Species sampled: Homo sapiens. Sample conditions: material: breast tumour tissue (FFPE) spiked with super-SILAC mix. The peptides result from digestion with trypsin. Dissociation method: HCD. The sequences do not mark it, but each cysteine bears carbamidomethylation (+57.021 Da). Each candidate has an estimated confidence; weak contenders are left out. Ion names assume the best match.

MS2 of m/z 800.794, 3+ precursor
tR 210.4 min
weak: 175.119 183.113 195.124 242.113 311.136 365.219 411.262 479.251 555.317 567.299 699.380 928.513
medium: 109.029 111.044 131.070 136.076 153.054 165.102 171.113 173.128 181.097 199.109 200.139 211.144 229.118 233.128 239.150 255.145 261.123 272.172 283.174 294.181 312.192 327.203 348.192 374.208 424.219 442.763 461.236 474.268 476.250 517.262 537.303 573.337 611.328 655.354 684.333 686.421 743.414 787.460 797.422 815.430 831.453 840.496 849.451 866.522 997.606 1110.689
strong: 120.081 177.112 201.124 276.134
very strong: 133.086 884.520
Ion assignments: [(120.08, "immonium F"), (136.08, "immonium Y"), (171.11, "int PT-CO"), (173.13, "a2"), (175.12, "y1"), (181.10, "int PT-H2O"), (183.11, "b2-H2O"), (199.11, "int PT"), (201.12, "b2"), (211.14, "int LP"), (233.13, "int PY-CO"), (242.11, "int SGP"), (255.15, "y2-NH3"), (261.12, "int PY"), (272.17, "y2"), (276.13, "int FQ"), (294.18, "int LPT-H2O"), (312.19, "int LPT"), (348.19, "b3"), (374.21, "int PYI"), (411.26, "int PSLL"), (442.76, "y8++"), (461.24, "int PYIS"), (474.27, "y4"), (476.25, "b4"), (573.34, "y5"), (686.42, "y6"), (849.45, "b7"), (884.52, "y8"), (997.61, "y9"), (1110.69, "y10")]
Peptide: SIFQPYISGPSLLLPTIVTTPR, secure
Modifications: none | Elemental formula: C113H182N26O31 | Theoretical neutral mass: 2399.3464 Da | Intensity explained: 56% | Backbone bonds with an ion: 12 of 21 | Organism: Homo sapiens | Measured neutral mass: 2399.360 Da